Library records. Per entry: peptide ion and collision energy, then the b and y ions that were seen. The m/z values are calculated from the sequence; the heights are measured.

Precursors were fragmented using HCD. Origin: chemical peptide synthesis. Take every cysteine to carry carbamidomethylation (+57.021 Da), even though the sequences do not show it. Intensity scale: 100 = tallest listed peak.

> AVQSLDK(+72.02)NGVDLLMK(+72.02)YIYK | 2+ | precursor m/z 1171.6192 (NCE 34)
147.113	32	y1
171.113	57	b2
299.171	62	b3
310.176	100	y2
386.203	46	b4
423.260	49	y3
499.287	9	b5
586.324	96	y4
600.299	4	b11²⁺
614.314	15	b6
786.440	69	y5
917.480	60	y6
928.473	9	b8
985.495	9	b9
1030.564	35	y7
1084.563	3	b10
1143.648	35	y8
1199.590	4	b11
1258.675	52	y9
1357.744	13	y10
1414.765	45	y11
1425.758	4	b13
1528.808	39	y12
1728.924	12	y13
1843.951	13	y14
1957.035	5	y15

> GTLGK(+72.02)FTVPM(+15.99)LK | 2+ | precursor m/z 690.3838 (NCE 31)
147.113	34	y1
260.197	17	y2
329.182	11	b4
389.211	4	b7²⁺
407.232	3	y3
426.238	10	y7²⁺
504.285	100	y4
526.296	11	y8²⁺
529.298	16	b5
554.807	5	y9²⁺
603.353	17	y5
611.349	3	y10²⁺
617.331	8	b11²⁺
676.366	10	b6
704.401	31	y6
777.414	2	b7
851.470	38	y7
1051.586	7	y8
1108.607	16	y9
1221.691	2	y10

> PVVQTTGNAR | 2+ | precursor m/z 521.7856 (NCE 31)
175.119	80	y1
197.128	100	b2
246.156	21	y2
296.197	24	b3
417.220	11	y4
423.725	7	y8²⁺
424.255	3	b4
473.259	3	y9²⁺
518.268	21	y5
525.303	1	b5
619.316	42	y6
747.374	57	y7
846.443	72	y8
868.452	1	b9
945.511	67	y9

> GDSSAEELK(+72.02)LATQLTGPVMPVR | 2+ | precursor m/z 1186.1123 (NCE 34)
173.056	3	b2
175.119	26	y1
260.088	3	b3
274.187	3	y2
371.240	44	y3
418.157	5	b5
502.281	26	y4
547.199	5	b6
676.242	12	b7
698.402	25	y6
755.423	52	y7
789.326	14	b8
856.471	54	y8
969.555	39	y9
989.442	12	b9
1097.614	29	y10
1102.526	6	b10
1198.661	71	y11
1269.698	100	y12
1382.782	81	y13
1582.899	41	y14
1695.983	14	y15
1825.025	6	y16

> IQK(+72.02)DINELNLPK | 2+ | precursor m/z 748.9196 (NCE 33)
147.113	23	y1
242.150	45	b2
244.166	100	y2
357.250	16	y3
442.266	23	b3
471.293	19	y4
557.293	16	b4
584.377	18	y5
628.348	5	y10²⁺
670.377	4	b5
713.419	12	y6
784.420	3	b6
827.462	39	y7
913.463	7	b7
940.546	24	y8
1026.547	3	b8
1055.573	61	y9
1140.589	8	b9
1255.689	78	y10

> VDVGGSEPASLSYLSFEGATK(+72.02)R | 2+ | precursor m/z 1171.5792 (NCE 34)
175.119	87	y1
215.103	16	b2
371.193	7	b4
375.235	40	y2
476.283	7	y3
604.341	43	y5
644.289	10	b7
733.384	22	y6
801.412	15	y14²⁺
880.452	20	y7
967.484	76	y8
1080.568	41	y9
1084.523	11	b21²⁺
1330.664	77	y11
1443.748	22	y12
1530.780	79	y13
1601.817	9	y14
1698.870	100	y15

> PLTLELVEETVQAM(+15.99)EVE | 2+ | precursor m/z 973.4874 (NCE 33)
148.060	28	y1
211.144	23	b2
247.129	27	y2
312.192	49	b3
425.276	21	b4
523.207	8	y4
554.318	84	b5
667.403	100	b6
766.471	62	b7
895.513	35	b8
1024.556	38	b9
1125.604	26	b10